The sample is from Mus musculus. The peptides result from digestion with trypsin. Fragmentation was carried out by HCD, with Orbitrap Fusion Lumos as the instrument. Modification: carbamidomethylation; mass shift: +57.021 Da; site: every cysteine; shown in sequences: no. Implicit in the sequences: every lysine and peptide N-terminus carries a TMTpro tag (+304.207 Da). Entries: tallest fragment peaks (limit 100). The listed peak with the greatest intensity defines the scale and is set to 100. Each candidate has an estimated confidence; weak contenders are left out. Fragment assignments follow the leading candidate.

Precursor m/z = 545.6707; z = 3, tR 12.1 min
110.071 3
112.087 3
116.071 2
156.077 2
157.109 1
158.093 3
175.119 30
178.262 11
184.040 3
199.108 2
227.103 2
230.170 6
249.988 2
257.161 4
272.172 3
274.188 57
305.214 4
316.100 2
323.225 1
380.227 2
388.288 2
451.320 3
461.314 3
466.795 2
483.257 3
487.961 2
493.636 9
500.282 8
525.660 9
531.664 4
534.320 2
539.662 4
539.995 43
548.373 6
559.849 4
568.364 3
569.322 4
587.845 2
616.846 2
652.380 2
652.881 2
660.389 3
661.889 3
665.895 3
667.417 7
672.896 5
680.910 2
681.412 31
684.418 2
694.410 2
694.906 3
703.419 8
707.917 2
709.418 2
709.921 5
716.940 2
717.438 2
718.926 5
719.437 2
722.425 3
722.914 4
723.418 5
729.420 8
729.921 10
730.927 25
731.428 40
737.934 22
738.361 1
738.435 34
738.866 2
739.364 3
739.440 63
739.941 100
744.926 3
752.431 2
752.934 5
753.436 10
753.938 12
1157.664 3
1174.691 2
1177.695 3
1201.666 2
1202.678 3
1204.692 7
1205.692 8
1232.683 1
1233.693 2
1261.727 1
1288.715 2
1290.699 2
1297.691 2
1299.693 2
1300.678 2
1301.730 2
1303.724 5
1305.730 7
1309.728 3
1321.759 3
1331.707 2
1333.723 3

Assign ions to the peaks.
274.188 y2, 539.995 prec-NH3 3+, 681.412 b6 2+, 175.119 y1, 500.282 y4, 703.419 b3, 672.896 b6-NH3 2+, 539.662 prec-H2O 3+, 305.214 whole tag, 559.849 b4-NH3 2+, 257.161 y2-NH3, 568.364 b4 2+, 722.425 b7-NH3 2+, 483.257 y4-NH3, 461.314 b1, 112.087 immonium R-NH3, 158.093 y1-NH3, 1157.664 y7-NH3, 1174.691 y7, 466.795 y5 2+, 587.845 y7 2+, 157.109 y1-H2O

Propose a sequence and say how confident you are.
RNQKPEVR - 95%

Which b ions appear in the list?
b1, b3, b4 and b6.

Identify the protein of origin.
Large ribosomal subunit protein eL24 (Rpl24, Q8BP67), residues 94 to 101.